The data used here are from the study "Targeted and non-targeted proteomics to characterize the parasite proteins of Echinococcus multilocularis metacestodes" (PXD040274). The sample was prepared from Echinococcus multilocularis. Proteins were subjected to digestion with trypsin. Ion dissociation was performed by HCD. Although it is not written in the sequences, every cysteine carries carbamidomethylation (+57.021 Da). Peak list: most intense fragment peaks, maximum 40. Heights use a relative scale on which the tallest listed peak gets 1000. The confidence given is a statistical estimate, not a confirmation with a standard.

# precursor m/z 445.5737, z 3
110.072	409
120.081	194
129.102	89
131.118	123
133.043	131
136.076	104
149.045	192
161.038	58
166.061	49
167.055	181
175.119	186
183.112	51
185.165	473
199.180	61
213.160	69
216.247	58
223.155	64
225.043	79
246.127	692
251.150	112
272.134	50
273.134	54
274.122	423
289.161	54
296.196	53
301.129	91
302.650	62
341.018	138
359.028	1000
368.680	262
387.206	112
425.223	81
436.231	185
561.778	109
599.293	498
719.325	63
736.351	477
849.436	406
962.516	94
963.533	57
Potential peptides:
* VLCILHYFNR (high)
Modified residues: only the fixed ones
Formula: C62H95N17O14S
Precursor mass error: +2.1 ppm
Share of listed intensity explained: 71%
Backbone bonds with an ion: 8 of 9
Order not fixed by the main ion series: V1-L2
Fragment matches:
  110.072 Imm-H
  120.081 Imm-F
  133.043 Imm-C(cam)
  136.076 Imm-Y
  175.119 y1
  185.165 a2
  213.160 b2
  223.155 int(LH-CO)
  246.127 int(LC-CO)
  251.150 int(LH)
  272.134 y2-NH3
  273.134 int(HY-CO)
  274.122 int(LC)
  289.161 y2
  301.129 int(HY)
  368.680 y5++
  387.206 int(LCI)
  425.223 y6++
  436.231 y3
  561.778 y8++
  599.293 y4
  719.325 y5-NH3
  736.351 y5
  849.436 y6
  962.516 y7